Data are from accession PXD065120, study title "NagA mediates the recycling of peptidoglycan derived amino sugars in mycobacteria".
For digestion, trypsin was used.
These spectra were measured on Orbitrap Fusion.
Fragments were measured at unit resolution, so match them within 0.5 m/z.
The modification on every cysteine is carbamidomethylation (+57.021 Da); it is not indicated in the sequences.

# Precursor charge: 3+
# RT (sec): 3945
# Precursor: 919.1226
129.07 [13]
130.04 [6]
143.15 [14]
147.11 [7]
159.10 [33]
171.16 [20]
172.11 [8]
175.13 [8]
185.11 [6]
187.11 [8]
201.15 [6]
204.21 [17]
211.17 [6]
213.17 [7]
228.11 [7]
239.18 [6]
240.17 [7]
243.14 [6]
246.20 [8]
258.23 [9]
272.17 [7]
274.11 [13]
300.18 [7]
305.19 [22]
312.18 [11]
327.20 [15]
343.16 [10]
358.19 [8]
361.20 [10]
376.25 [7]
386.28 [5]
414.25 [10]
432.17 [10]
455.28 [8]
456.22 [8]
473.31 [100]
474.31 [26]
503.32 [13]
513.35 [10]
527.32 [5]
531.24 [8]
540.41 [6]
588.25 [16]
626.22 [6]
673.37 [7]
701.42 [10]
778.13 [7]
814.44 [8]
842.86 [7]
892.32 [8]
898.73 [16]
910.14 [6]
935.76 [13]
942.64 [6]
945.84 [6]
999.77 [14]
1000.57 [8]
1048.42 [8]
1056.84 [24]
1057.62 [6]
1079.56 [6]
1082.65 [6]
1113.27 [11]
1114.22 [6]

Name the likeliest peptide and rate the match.
VASSWINGASVETSGETHQIIDPATGK (99%)

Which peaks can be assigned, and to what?
mz,ion
147.11,y1
204.21,y2
305.19,y3
376.25,y4
473.31,y5
588.25,y6
701.42,y7
814.44,y8
942.64,y9
1079.56,y10
540.41,y10^2
778.13,y15^2
892.32,y17^2
935.76,y18^2
999.77,y20^2
1056.84,y21^2
1113.27,y22^2
171.16,b2
258.23,b3
531.24,b5
129.07,y1-18
187.11,y2-17
358.19,y4-18
455.28,y5-18
240.17,b3-18
327.20,b4-18
143.15,a2
503.32,a5
159.10,imm W
474.31,y5+i

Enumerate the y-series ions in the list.
y1, y2, y3, y4, y5, y6, y7, y8, y9, y10, y15, y17, y18, y20, y21 and y22.

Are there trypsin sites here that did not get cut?
No site was missed.

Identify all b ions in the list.
b2, b3 and b5.